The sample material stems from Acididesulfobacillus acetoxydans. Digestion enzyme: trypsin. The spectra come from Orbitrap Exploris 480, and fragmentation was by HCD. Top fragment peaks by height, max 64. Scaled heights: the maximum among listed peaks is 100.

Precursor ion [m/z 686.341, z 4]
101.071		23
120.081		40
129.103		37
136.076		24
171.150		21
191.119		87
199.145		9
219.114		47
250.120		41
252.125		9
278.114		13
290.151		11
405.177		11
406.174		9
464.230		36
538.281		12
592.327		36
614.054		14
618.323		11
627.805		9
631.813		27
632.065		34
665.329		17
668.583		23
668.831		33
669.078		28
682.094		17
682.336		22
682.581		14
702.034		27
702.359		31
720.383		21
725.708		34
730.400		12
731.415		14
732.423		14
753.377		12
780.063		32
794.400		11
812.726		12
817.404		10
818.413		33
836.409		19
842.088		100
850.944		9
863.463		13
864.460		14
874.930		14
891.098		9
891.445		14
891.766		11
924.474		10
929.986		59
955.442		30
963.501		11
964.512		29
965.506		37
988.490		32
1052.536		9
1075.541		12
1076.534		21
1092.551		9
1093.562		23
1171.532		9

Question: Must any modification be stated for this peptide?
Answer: No reportable modification.

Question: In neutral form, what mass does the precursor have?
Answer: (m/z − 1.00728) × 4 = 2741.335 Da.

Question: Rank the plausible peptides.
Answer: {"AFADYAKDLNQASRDENIQKAMSR": 0.99}

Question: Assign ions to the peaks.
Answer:
- 464.230: y4
- 592.327: y5
- 720.383: y6
- 1076.534: y9
- 753.377: y13++
- 817.404: y14++
- 988.490: y17++
- 1052.536: y18++
- 702.034: y18+++
- 725.708: y19+++
- 780.063: y20+++
- 818.413: y21+++
- 614.054: y21++++
- 842.088: y22+++
- 631.813: y22++++
- 891.098: y23+++
- 668.583: y23++++
- 219.114: b2
- 290.151: b3
- 405.177: b4
- 955.442: b17++
- 702.359: y6-H2O
- 665.329: y11-H2O++
- 191.119: a2
- 682.094: parent-NH3++++
- 101.071: immonium Q
- 120.081: immonium F
- 136.076: immonium Y
- 632.065: y22++++ isotope
- 668.831: y23++++ isotope
- 669.078: y23++++ 2nd isotope